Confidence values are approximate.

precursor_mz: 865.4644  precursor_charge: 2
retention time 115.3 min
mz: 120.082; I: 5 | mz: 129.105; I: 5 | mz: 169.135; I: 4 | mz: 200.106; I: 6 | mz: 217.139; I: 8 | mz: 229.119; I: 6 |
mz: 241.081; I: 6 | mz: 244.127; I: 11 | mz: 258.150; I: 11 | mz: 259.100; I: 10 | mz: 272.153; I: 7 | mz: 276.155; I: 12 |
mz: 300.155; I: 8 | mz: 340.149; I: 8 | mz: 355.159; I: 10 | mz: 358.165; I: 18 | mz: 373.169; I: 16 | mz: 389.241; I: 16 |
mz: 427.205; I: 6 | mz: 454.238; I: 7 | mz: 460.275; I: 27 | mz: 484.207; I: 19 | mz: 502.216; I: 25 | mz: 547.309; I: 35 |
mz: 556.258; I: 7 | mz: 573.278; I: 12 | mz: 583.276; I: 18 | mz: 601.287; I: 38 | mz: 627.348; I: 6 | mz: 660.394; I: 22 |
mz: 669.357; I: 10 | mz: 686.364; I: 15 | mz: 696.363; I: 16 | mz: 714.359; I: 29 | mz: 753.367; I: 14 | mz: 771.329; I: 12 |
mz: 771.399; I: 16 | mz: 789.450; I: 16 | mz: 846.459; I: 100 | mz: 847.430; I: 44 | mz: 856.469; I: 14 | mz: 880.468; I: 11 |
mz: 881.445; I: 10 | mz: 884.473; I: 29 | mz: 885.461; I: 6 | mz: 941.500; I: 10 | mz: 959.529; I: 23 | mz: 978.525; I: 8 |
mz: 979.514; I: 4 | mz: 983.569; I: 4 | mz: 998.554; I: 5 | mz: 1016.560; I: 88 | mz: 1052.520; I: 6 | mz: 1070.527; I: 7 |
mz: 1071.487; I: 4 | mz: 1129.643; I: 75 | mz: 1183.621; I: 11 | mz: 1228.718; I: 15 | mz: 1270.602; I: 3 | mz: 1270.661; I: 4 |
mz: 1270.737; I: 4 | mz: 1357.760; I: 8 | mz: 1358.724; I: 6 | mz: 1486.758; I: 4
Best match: SGVEEVLGLGELSALEK
Conf.: 99%
Monoisotopic mass: 1728.9145 Da
Mass error: -0.2 ppm
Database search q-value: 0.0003
Observed mass: 1728.914 Da
Order not fixed by the main ion series: S1-V3, E16-K17
Identified fragments:
mz: 120.082; I: 5; id: ? | mz: 129.105; I: 5; id: ? | mz: 169.135; I: 4; id: ? | mz: 200.106; I: 6; id: ? | mz: 217.139; I: 8; id: ? | mz: 229.119; I: 6; id: internal VE |
mz: 241.081; I: 6; id: ? | mz: 244.127; I: 11; id: b3 | mz: 258.150; I: 11; id: y2-H2O | mz: 259.100; I: 10; id: ? | mz: 272.153; I: 7; id: ? | mz: 276.155; I: 12; id: y2 |
mz: 300.155; I: 8; id: internal LGE | mz: 340.149; I: 8; id: ? | mz: 355.159; I: 10; id: b4-H2O | mz: 358.165; I: 18; id: ? | mz: 373.169; I: 16; id: b4 | mz: 389.241; I: 16; id: y3 |
mz: 427.205; I: 6; id: ? | mz: 454.238; I: 7; id: ? | mz: 460.275; I: 27; id: y4 | mz: 484.207; I: 19; id: b5-H2O | mz: 502.216; I: 25; id: b5 | mz: 547.309; I: 35; id: y5 |
mz: 556.258; I: 7; id: ? | mz: 573.278; I: 12; id: ? | mz: 583.276; I: 18; id: b6-H2O | mz: 601.287; I: 38; id: b6 | mz: 627.348; I: 6; id: ? | mz: 660.394; I: 22; id: y6 |
mz: 669.357; I: 10; id: ? | mz: 686.364; I: 15; id: ? | mz: 696.363; I: 16; id: b7-H2O | mz: 714.359; I: 29; id: b7 | mz: 753.367; I: 14; id: b8-H2O | mz: 771.329; I: 12; id: ? |
mz: 771.399; I: 16; id: b8 | mz: 789.450; I: 16; id: y7 | mz: 846.459; I: 100; id: y8 | mz: 847.430; I: 44; id: ? | mz: 856.469; I: 14; id: precursor-H2O²⁺ | mz: 880.468; I: 11; id: ? |
mz: 881.445; I: 10; id: ? | mz: 884.473; I: 29; id: b9 | mz: 885.461; I: 6; id: ? | mz: 941.500; I: 10; id: b10 | mz: 959.529; I: 23; id: y9 | mz: 978.525; I: 8; id: ? |
mz: 979.514; I: 4; id: ? | mz: 983.569; I: 4; id: ? | mz: 998.554; I: 5; id: y10-H2O | mz: 1016.560; I: 88; id: y10 | mz: 1052.520; I: 6; id: b11-H2O | mz: 1070.527; I: 7; id: b11 |
mz: 1071.487; I: 4; id: ? | mz: 1129.643; I: 75; id: y11 | mz: 1183.621; I: 11; id: b12 | mz: 1228.718; I: 15; id: y12 | mz: 1270.602; I: 3; id: ? | mz: 1270.661; I: 4; id: b13 |
mz: 1270.737; I: 4; id: ? | mz: 1357.760; I: 8; id: y13 | mz: 1358.724; I: 6; id: ? | mz: 1486.758; I: 4; id: ?

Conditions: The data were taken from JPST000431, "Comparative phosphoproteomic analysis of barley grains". Sample details: organism: Hordeum vulgare; material: seed embryo; extract: phosphopeptide enrichment (HAMMOC). Proteins were proteolysed with trypsin. Which instrument? TripleTOF 5600.